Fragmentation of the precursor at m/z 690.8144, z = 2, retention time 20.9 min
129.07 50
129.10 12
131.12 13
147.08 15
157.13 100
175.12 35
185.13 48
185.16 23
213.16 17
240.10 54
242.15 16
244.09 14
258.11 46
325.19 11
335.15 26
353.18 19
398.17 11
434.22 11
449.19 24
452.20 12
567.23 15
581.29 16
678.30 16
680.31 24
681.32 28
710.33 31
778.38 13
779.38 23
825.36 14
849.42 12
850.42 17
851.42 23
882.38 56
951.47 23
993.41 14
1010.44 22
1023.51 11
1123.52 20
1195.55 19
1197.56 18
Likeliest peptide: EQLQGN[+0.9840]EFVC[+57.0215]R (confidence 0.99)
Modifications: deamidation on N6 and carbamidomethylation on C10
Mass error: +0.2 ppm
Backbone bonds with an ion: 9 of 10
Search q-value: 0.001
Protein's organism: Gallus gallus
Stretches of unproven order: E1-Q2
Marked peaks:
- y7, 882.38
- b2-H2O, 240.10
- b2, 258.11
- y1, 175.12
- y5, 710.33
- y2, 335.15
- y8, 1010.44
- y9, 1123.52
- b3-H2O, 353.18
- y4, 581.29
- y6, 825.36
- y8-NH3, 993.41
- y3, 434.22

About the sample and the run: Digest: trypsin. These are HCD spectra acquired on Q Exactive HF.